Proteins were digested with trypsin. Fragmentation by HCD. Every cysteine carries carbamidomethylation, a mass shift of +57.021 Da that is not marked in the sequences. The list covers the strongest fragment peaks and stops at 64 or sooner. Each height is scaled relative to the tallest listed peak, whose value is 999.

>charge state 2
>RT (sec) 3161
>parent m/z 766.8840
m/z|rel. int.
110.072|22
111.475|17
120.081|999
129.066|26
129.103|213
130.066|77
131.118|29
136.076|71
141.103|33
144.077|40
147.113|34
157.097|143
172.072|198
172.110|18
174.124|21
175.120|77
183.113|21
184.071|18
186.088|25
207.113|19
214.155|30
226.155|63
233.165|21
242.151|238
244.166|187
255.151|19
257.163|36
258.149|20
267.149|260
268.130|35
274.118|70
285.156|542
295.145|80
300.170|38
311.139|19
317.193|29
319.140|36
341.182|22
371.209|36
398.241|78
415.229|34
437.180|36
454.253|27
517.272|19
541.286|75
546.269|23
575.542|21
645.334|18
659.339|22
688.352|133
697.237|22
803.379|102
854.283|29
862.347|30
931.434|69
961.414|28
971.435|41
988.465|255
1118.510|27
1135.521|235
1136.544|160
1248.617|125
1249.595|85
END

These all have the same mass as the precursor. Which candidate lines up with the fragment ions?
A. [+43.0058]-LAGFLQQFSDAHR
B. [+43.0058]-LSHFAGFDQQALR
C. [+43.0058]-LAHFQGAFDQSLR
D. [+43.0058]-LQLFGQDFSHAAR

D. Matched b and y ions: 5 for A, 4 for B, 2 for C and 13 for D.

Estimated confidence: 99%
Peak labels: 175.120 (y1), 317.193 (y3), 454.253 (y4), 541.286 (y5), 688.352 (y6), 803.379 (y7), 931.434 (y8), 988.465 (y9), 1135.521 (y10), 1248.617 (y11), 157.097 (b1), 285.156 (b2), 398.241 (b3), 300.170 (y3-NH3), 971.435 (y9-NH3), 1118.510 (y10-NH3), 267.149 (b2-H2O), 268.130 (b2-NH3), 129.103 (a1), 257.163 (a2), 186.088 (int. GQ), 214.155 (int. QL-CO), 242.151 (int. QL), 110.072 (imm H), 120.081 (imm F)